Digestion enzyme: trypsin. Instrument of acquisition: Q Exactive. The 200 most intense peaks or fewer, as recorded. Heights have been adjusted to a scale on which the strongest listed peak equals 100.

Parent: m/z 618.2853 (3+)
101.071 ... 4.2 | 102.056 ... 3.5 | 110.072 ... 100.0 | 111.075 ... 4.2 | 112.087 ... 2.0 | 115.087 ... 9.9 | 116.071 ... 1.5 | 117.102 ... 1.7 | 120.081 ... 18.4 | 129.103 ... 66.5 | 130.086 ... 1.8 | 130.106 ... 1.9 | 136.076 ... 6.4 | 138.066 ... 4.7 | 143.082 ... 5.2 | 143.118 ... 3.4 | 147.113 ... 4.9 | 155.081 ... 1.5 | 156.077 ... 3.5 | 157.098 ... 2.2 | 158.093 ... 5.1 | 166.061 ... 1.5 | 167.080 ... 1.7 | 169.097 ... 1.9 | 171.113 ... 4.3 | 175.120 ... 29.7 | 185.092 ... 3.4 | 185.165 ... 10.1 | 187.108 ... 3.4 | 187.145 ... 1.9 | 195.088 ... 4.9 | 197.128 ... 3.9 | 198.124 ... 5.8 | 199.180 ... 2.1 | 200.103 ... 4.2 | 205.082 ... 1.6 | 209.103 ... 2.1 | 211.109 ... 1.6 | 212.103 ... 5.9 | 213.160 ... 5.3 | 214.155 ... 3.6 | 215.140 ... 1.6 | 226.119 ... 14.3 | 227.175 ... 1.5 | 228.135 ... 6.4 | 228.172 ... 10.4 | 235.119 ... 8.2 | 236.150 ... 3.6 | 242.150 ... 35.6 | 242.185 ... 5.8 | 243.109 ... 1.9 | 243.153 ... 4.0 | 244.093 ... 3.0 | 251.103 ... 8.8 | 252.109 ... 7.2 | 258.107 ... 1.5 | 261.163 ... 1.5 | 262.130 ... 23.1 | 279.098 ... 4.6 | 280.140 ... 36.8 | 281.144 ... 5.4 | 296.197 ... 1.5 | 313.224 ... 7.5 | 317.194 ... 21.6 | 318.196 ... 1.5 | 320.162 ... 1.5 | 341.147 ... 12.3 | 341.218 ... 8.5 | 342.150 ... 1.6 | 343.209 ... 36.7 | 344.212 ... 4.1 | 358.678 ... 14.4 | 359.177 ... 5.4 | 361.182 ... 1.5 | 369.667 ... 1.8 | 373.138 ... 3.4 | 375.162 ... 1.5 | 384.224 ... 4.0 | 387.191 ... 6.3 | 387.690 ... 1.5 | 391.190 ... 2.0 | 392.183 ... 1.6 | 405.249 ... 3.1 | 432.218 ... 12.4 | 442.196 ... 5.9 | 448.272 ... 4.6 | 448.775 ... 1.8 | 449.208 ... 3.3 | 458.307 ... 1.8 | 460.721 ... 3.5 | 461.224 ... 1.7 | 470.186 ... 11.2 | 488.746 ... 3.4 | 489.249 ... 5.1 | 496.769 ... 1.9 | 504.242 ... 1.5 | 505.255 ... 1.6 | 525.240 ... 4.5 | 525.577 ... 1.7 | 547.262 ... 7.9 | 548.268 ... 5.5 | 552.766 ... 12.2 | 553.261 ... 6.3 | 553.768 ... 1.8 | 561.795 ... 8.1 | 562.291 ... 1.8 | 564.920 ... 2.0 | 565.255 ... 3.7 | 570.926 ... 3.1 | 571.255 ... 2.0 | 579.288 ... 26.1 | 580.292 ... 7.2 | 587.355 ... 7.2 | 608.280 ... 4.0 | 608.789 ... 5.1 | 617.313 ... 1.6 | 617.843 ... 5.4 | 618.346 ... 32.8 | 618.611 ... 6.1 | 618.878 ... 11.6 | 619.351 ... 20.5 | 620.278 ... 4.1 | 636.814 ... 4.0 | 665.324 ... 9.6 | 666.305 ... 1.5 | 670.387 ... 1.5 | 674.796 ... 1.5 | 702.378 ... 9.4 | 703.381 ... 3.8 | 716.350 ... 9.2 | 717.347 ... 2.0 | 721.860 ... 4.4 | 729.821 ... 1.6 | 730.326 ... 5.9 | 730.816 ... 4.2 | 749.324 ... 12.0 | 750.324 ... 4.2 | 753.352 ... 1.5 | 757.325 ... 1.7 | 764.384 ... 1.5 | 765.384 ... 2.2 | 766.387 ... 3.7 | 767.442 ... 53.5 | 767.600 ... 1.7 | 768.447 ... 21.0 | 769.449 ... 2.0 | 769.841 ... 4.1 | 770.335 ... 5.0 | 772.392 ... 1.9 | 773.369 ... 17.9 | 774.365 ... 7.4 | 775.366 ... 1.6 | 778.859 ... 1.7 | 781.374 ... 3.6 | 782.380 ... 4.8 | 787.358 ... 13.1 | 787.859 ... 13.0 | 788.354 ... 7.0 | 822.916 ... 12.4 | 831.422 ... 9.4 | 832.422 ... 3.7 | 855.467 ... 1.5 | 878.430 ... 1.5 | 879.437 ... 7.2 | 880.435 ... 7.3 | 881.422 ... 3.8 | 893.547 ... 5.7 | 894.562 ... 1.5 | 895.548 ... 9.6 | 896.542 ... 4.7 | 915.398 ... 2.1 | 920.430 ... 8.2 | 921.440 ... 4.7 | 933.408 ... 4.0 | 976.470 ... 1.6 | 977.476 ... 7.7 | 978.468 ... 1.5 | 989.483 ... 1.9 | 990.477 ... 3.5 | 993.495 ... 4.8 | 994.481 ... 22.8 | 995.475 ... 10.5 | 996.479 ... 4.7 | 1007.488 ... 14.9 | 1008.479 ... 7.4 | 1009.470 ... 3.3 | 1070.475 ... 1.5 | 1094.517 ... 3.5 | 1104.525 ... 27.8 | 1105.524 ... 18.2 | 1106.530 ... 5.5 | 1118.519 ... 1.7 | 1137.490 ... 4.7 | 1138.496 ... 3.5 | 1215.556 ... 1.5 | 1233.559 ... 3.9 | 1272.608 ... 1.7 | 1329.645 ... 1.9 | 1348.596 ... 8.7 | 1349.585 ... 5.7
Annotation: 101.071 -> immonium Q, 102.056 -> immonium E, 110.072 -> immonium H, 111.075 -> immonium H 13C, 112.087 -> immonium R-NH3, 115.087 -> a2, 120.081 -> immonium F, 143.082 -> b2, 157.098 -> PS-CO internal, 158.093 -> y1-NH3, 167.080 -> PS-H2O internal, 175.120 -> y1, 185.092 -> PS internal, 195.088 -> GH internal, 198.124 -> PQ-CO internal, 209.103 -> AH internal, 226.119 -> PQ internal, 235.119 -> HP internal, 244.093 -> QD internal, 258.107 -> DAA internal, 262.130 -> b3-H2O, 280.140 -> b3, 281.144 -> b3 13C, 317.194 -> y3, 318.196 -> y3 13C, 341.147 -> PQD internal, 342.150 -> PQD internal 13C, 358.678 -> y6^2, 359.177 -> y6^2 13C, 373.138 -> QDE internal, 375.162 -> b7^2, 387.191 -> y7^2, 387.690 -> y7^2 13C, 432.218 -> y4, 460.721 -> y8^2, 461.224 -> y8^2 13C, 470.186 -> PQDE internal, 504.242 -> y9^2, 505.255 -> b5, 525.240 -> y14^3, 525.577 -> y14^3 13C, 552.766 -> y10^2, 570.926 -> y15^3, 571.255 -> y15^3 13C, 579.288 -> y5, 580.292 -> y5 13C, 608.280 -> y11-H2O^2, 620.278 -> b6, 674.796 -> y12^2, 716.350 -> y6, 729.821 -> y13-H2O^2, 730.326 -> y13-NH3^2, 749.324 -> b7, 750.324 -> b7 13C, 773.369 -> y7, 787.358 -> y14^2, 787.859 -> y14^2 13C, 788.354 -> y14^2 13C2, 915.398 -> b9-H2O, 920.430 -> y8, 921.440 -> y8 13C, 933.408 -> b9, 1104.525 -> y10, 1105.524 -> y10 13C, 1106.530 -> y10 13C2, 1137.490 -> b11, 1138.496 -> b11 13C, 1215.556 -> y11-H2O, 1233.559 -> y11, 1348.596 -> y12
Rank 1: AAHPQDEPSFGHFDAAR
Conf.: 0.99
Calculated mass: 1851.8289 Da
Share of listed intensity explained: 44%
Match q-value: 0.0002
Measured neutral mass: 1851.834 Da
Looks chimeric with: DYLNHNPTNPHWADR/3 at m/z 617.28, with 279.098 -> b2, 361.182 -> y3, 392.183 -> b3, 547.262 -> y4, 757.325 -> b6, 781.374 -> y6